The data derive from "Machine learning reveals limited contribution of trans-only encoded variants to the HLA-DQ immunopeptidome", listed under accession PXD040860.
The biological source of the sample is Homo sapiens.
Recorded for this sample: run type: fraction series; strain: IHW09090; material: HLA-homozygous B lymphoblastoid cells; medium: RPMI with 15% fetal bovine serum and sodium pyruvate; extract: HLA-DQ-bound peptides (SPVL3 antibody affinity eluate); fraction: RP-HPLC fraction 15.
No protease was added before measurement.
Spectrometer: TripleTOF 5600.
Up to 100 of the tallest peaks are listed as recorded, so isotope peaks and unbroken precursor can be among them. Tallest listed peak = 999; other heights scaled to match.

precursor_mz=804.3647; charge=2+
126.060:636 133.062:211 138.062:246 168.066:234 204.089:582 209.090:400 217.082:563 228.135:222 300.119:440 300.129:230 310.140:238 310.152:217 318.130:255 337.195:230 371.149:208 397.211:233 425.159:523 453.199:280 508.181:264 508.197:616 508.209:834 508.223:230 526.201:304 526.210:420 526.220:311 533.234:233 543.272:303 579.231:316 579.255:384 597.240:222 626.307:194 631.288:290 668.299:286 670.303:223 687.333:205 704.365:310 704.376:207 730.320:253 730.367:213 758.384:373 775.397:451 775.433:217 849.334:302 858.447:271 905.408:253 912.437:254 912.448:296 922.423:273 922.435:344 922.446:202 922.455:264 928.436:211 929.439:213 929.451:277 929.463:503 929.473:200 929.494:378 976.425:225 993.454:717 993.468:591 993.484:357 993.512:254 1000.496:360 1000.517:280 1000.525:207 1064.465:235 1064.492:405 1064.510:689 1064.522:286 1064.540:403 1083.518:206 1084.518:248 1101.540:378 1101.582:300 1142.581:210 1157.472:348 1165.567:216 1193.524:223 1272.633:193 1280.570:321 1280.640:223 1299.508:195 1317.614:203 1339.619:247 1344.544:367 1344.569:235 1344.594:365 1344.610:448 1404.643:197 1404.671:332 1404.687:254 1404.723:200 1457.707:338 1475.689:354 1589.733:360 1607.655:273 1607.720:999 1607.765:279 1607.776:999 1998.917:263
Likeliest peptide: EPTDTAAM(+15.99)ARTSNLN - 0.99
Chemical formula: C63H106N20O27S; Calculated monoisotopic mass: 1606.7257 Da; Error: -6.7 ppm; Intensity explained: 31%; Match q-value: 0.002; From protein: Phospholipid-transporting ATPase IA (ATP8A1, Q9Y2Q0); Position in protein: 383-397; Organism: Homo sapiens; Observed mass: 1606.715 Da; Order not shown by the fragments: E1-T3, R10-L14
Peak identities:
1607.720  parent
1064.510  y(10)
425.159  b(4)-H2O
775.397  y(7)
300.119  int TDT-H2O
526.210  b(5)-H2O
209.090  b(2)-H2O
758.384  y(7)-NH3
1344.594  b(13)-H2O
993.484  y(9)
1475.689  b(14)
1457.707  b(14)-H2O
1280.570  y(12)
704.365  y(6)
1101.582  y(11)-CH4SO
668.299  b(7)-H2O
453.199  y(8)-NH3++
1000.517  y(10)-CH4SO
858.447  y(8)-CH4SO
318.130  int TDT
905.408  y(8)-NH3
310.140  b(3)-H2O
976.425  y(9)-NH3
228.135  y(2)-H2O
597.240  b(6)-H2O
1165.567  y(11)
133.062  y(1)
687.333  y(6)-NH3
922.446  y(8)
929.473  y(9)-CH4SO